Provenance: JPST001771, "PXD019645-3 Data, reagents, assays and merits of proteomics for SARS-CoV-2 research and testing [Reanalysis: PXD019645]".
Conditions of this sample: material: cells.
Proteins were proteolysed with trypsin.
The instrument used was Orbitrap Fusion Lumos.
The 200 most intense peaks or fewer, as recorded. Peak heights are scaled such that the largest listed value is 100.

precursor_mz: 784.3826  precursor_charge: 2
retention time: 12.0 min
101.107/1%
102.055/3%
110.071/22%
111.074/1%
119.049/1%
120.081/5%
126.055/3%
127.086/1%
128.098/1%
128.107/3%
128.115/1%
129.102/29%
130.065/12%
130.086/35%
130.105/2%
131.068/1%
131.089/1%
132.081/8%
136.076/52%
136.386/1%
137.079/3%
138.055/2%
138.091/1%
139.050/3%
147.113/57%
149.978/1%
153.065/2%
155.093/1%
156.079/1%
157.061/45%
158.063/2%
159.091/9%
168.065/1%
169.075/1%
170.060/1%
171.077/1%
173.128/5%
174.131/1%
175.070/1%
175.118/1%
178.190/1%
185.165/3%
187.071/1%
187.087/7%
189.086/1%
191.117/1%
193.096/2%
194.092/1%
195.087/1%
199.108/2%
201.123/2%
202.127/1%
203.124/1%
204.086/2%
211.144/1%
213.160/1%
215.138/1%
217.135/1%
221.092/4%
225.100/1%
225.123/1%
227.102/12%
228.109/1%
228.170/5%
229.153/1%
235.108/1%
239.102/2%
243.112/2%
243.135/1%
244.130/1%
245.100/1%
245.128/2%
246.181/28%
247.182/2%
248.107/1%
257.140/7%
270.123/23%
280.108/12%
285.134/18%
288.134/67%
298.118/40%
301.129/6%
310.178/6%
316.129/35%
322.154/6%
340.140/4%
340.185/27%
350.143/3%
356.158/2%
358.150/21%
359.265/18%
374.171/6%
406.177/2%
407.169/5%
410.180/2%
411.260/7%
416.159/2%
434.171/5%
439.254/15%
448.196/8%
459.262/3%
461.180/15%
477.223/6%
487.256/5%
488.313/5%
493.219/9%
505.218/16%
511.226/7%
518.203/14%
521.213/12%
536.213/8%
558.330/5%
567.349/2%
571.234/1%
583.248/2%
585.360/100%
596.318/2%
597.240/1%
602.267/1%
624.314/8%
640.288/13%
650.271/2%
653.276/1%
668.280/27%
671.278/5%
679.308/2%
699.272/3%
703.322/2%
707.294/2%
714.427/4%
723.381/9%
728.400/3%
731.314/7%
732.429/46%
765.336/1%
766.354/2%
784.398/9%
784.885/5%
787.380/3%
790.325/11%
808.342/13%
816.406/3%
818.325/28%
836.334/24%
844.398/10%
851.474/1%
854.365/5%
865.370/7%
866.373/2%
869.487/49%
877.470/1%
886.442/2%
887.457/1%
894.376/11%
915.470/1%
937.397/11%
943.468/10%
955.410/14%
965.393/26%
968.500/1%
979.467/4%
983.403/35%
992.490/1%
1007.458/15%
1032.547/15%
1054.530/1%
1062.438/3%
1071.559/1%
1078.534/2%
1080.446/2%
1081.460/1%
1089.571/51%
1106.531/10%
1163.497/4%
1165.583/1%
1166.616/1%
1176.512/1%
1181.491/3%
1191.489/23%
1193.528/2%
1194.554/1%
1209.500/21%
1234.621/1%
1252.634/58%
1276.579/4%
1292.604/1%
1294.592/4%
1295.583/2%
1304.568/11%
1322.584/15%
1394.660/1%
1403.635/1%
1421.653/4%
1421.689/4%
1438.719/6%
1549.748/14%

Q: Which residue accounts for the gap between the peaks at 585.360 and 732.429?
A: The gap amounts to 147.069; the matching residue is phenylalanine (F) at residue mass 147.068.

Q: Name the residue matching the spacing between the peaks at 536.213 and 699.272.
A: A residue mass of 163.063, that of tyrosine (Y), matches the observed gap of 163.059.

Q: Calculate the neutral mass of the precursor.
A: 1566.751 Da, found by subtracting 1.00728 from the m/z and multiplying the difference by 2.

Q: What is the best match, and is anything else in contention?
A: EWYGYHFPELVK
Assignment confidence: 99%

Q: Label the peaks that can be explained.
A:
imm(K)	101.11
a1+	102.06
imm(H)	110.07
imm(H) isotope	111.07
imm(F)	120.08
y1-H2O+	129.10
y1-NH3+	130.09
y1-H2O+ isotope	130.11
y1-NH3+ isotope	131.09
imm(Y)	136.08
imm(Y) isotope	137.08
y1+	147.11
imm(W)	159.09
int(LV-CO)	185.17
int(YG-CO)	193.10
int(PE-CO)	199.11
int(LV)	213.16
int(EL-CO)	215.14
int(FP-CO)	217.14
int(YG)	221.09
int(EL-H2O)	225.12
int(PE)	227.10
y2-H2O+	228.17
y2-NH3+	229.15
int(EL)	243.14
int(FP)	245.13
y2+	246.18
y2+ isotope	247.18
int(HF-CO)	257.14
int(HF)	285.13
a2+	288.13
b2-H2O+	298.12
int(YH)	301.13
b2+	316.13
int(PEL)	340.19
int(FPE-H2O)	356.16
int(GYH)	358.15
y3+	359.27
int(FPE)	374.17
int(WYG)	407.17
int(PELV)	439.25
int(YHF)	448.20
b3-H2O+	461.18
int(FPEL)	487.26
int(GYHF)	505.22
int(HFPE)	511.23
b4-H2O+	518.20
int(YGYH)	521.21
b4+	536.21
y5-H2O+	567.35
y5+	585.36
a5+	671.28
b5+	699.27
y6+	732.43
a6+	808.34
b6-H2O+	818.33
b6+	836.33
y7-H2O+	851.47
y7+	869.49
a7+	955.41
b7-H2O+	965.39
b7+	983.40
y8+	1032.55
b8-H2O+	1062.44
y9-H2O+	1071.56
y9+	1089.57
b9-H2O+	1191.49
b9+	1209.50
y10-H2O+	1234.62
y10+	1252.63
a10+	1294.59
b10-H2O+	1304.57
b10+	1322.58
b11-H2O+	1403.64
b11+	1421.65
y11-NH3+	1421.69
y11+	1438.72

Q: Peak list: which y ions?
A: y1, y2, y3, y5, y6, y7, y8, y9, y10 and y11.

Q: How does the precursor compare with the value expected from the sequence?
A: From the calculated m/z, 784.3826, an error of 0.0 ppm follows.

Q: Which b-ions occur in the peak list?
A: b2, b4, b5, b6, b7, b9, b10 and b11.